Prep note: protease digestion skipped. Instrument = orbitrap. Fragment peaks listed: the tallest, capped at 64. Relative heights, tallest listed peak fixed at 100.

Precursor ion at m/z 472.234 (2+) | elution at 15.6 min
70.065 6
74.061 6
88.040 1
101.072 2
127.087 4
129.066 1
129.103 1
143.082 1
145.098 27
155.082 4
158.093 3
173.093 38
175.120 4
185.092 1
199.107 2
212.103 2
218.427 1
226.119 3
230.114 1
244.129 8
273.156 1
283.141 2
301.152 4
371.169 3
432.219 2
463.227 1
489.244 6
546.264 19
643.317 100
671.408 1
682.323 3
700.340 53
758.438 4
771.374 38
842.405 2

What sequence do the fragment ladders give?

The precursor m/z of 472.234 at charge 2+ translates to a neutral mass of 942.453 Da.

y ions in order from the C-terminus, measured from water plus a proton (19.018):
y1 175.120: +156.102 = R
y? 432.219: +257.099 = a gap that fits A + W, or E + Q (order open)
y? 489.244: +57.025 = G
y? 546.264: +57.020 = G
y? 643.317: +97.053 = P
y? 700.340: +57.023 = G
y? 771.374: +71.034 = A
y? 842.405: +71.031 = A
What remains between the final y ion and the whole peptide (MH+)? 101.06 = T

b series, N-terminal residue first, counted from a proton (1.007):
b2 173.093: +172.086 = a gap that fits A + T (order open)
b3 244.129: +71.036 = A
b4 301.152: +57.023 = G

Partial sequence: TAAGPGG[257.099]R.

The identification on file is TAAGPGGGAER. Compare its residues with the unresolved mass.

257.099 Da is GAE, whose residues add up to 257.101.
Whole peptide: calculated 942.452 Da, measured 942.453.

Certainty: 0.99
Explained peaks:
70.065  Imm-P
74.061  a1
101.072  int AG-28
129.066  int AG
143.082  int AA
145.098  a2
155.082  b2-18
158.093  y1-17
173.093  b2
175.120  y1
212.103  int GPG
226.119  b3-18
244.129  b3
273.156  a4
283.141  b4-18
301.152  b4
432.219  y4
463.227  parent-18(2+)
489.244  y5
546.264  y6
643.317  y7
682.323  y8-18
700.340  y8
771.374  y9
842.405  y10